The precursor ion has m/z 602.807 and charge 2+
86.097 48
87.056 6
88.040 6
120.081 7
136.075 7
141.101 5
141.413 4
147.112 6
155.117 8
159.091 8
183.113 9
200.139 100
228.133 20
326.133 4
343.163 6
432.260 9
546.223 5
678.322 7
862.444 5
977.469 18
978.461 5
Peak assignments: y_1 147.112; y_3 432.260; y_5 678.322; y_7 862.444; y_8 977.469; b_2 228.133; b_3 343.163; b_3-NH3 326.133; a_1 87.056; a_2 200.139; imm(L/I) 86.097; imm(D) 88.040; imm(W) 159.091
Best match: NIDAIMDWVK
Reliability: 0.99
Elemental formula: C54H85N13O16S
Intensity explained: 83%
Backbone bonds with an ion: 5 of 9
Protein: ER-retained PMA1-suppressing protein 1 (EPS1, P40557)
Organism: Saccharomyces cerevisiae
Precursor neutral mass: 1203.599 Da
Stretches of unproven order: N1-I2, A4-I5, M6-D7, W8-V9

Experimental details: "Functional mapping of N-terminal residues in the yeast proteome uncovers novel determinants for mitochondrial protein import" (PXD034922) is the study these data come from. Species: Saccharomyces cerevisiae. Sample details: strain: BY4741; material: cells; genotype: ARD1-protein A tagged; treatment: bait Ard1p (NatA); extract: IgG affinity purification of translating ribosomes (sel-TRAP). enzyme=trypsin. Acquired on Q Exactive with HCD.